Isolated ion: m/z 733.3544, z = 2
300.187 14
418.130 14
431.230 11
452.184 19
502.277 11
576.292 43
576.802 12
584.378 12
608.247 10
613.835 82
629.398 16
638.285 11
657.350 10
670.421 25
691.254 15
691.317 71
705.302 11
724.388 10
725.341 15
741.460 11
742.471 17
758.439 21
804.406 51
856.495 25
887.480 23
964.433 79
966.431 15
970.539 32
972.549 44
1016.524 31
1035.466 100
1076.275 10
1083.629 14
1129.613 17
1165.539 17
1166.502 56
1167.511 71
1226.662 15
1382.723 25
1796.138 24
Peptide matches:
1. SVLMAC[+57.0215]LDC[+57.0215]AAVR, probability 99%
Molecular formula: C59H104N18O19S3 | Calculated monoisotopic mass: 1464.6887 Da | Backbone bonds with an ion: 6 of 12 | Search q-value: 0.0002 | Measured neutral mass: 1464.694 Da | Order taken from the database: S1-L3, C9-R13
Ions assigned:
300.187 14 b(3)
418.130 14 ?
431.230 11 b(4)
452.184 19 ?
502.277 11 b(5)
576.292 43 y(5)
576.802 12 ?
584.378 12 ?
608.247 10 ?
613.835 82 ?
629.398 16 ?
638.285 11 ?
657.350 10 ?
670.421 25 ?
691.254 15 ?
691.317 71 y(6)
705.302 11 ?
724.388 10 ?
725.341 15 ?
741.460 11 ?
742.471 17 ?
758.439 21 ?
804.406 51 y(7)
856.495 25 ?
887.480 23 ?
964.433 79 y(8)
966.431 15 ?
970.539 32 ?
972.549 44 ?
1016.524 31 ?
1035.466 100 y(9)
1076.275 10 ?
1083.629 14 ?
1129.613 17 ?
1165.539 17 ?
1166.502 56 y(10)
1167.511 71 y(10) M+1
1226.662 15 ?
1382.723 25 ?
1796.138 24 ?

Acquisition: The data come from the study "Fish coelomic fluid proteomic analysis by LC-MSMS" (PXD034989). Proteins were cut into peptides with trypsin. Mass spectrometer: timsTOF Pro.